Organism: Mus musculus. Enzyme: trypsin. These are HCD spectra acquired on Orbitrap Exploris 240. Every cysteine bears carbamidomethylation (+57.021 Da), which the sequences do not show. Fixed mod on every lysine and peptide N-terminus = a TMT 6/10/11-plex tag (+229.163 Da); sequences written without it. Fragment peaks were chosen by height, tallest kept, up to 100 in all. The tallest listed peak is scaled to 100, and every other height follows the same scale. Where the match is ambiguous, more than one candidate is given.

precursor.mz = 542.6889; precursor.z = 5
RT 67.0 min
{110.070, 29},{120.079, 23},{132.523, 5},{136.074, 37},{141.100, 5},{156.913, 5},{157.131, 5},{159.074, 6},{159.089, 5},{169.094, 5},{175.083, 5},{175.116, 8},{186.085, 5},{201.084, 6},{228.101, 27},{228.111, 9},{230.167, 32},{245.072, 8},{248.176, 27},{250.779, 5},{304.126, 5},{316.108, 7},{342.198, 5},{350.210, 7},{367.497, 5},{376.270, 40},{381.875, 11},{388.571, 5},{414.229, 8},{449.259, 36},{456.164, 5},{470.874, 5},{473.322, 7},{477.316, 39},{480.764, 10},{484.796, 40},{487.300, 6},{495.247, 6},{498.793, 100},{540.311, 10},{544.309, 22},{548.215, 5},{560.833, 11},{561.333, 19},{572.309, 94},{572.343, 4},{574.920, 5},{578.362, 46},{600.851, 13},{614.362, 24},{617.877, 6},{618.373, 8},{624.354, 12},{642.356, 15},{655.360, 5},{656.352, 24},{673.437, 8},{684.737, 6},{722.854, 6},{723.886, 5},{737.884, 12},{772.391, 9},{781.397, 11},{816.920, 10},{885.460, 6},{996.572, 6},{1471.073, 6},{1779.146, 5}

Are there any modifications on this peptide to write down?
Yes. What should be reported: oxidation on M8.

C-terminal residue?
The residue is lysine (K).

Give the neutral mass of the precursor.
Using (m/z − 1.00728) × 5, the mass is 2708.408 Da.

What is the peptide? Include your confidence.
HRGFLGVM[+15.9949]PAYSAAEDALTTK (high, 99%)

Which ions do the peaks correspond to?
- 376.270: y1
- 477.316: y2
- 578.362: y3
- 449.259: b6^2
- 996.572: b7
- 498.793: b7^2
- 572.309: b8^2
- 381.875: b8^3
- 414.229: b9^3
- 656.352: b10^2
- 737.884: b11^2
- 781.397: b12^2
- 816.920: b13^2
- 561.333: y3-NH3
- 673.437: y4-H2O
- 772.391: b12-H2O^2
- 141.100: internal PA-CO
- 159.074: internal SA
- 169.094: internal PA
- 201.084: internal AE
- 245.072: internal ED
- 304.126: internal GVM[+15.9949]
- 316.108: internal AED
- 110.070: imm. H
- 120.079: imm. F
- 136.074: imm. Y
- 230.167: cleaved tag